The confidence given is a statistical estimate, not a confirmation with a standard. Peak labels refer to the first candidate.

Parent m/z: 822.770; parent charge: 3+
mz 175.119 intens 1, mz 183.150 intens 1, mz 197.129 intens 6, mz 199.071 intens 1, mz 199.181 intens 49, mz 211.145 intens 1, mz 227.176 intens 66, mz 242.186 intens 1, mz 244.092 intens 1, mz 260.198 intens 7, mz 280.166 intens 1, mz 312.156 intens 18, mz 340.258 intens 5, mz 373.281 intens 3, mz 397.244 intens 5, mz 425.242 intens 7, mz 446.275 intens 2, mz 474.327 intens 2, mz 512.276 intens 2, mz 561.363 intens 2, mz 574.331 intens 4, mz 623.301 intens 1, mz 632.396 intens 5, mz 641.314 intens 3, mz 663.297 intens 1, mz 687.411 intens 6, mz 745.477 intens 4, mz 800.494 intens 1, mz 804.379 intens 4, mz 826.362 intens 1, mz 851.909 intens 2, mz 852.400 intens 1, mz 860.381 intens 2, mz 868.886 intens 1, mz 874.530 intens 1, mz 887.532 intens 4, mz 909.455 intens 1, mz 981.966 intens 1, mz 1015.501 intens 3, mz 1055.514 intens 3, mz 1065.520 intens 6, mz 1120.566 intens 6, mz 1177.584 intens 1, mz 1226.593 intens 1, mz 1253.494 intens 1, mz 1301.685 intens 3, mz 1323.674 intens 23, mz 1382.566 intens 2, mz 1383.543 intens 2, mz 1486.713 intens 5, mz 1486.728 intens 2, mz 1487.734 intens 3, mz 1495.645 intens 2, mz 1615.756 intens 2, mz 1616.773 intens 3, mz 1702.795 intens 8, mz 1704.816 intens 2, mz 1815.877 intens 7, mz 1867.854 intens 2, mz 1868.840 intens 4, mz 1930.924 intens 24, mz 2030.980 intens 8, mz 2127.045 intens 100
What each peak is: 260.198 y2, 373.281 y3, 474.327 y4, 561.363 y5, 632.396 y6, 745.477 y7, 874.530 y8, 1323.674 y12, 1486.728 y13, 1702.795 y15, 851.909 y15++, 1815.877 y16, 1930.924 y17, 1015.501 y18++, 2127.045 y19, 1120.566 y20++, 227.176 b2, 340.258 b3, 242.186 y2-H2O, 1055.514 y19-NH3++, 1704.816 b15-NH3, 199.181 a2, 183.150 IP-CO internal, 197.129 PV internal, 211.145 IP internal, 312.156 PVD internal, 425.242 IPVD internal, 641.314 PVDLSE internal, 1487.734 y13 iso1
Best match: ILIPVDLSEYPSNEEIASTLLK + a sodium ion in place of a proton (+21.982 Da) (site open) [probable, 90%]
Observed mass: 2465.288 Da

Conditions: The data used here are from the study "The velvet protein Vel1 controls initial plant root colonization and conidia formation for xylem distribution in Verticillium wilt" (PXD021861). Taxonomy: Verticillium dahliae JR2. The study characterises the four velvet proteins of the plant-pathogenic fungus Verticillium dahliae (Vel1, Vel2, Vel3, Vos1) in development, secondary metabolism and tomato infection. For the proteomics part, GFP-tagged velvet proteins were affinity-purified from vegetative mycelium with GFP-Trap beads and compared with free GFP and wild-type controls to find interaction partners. Experimental condition: strain: JR2; material: mycelium; medium: potato dextrose medium; time: 72 h growth; extract: GFP-Trap affinity pull-down. The digestion used trypsin. Mass spectrometer: Q Exactive HF. Processing: isotope clusters collapsed and converted to charge 1; other peaks left as measured.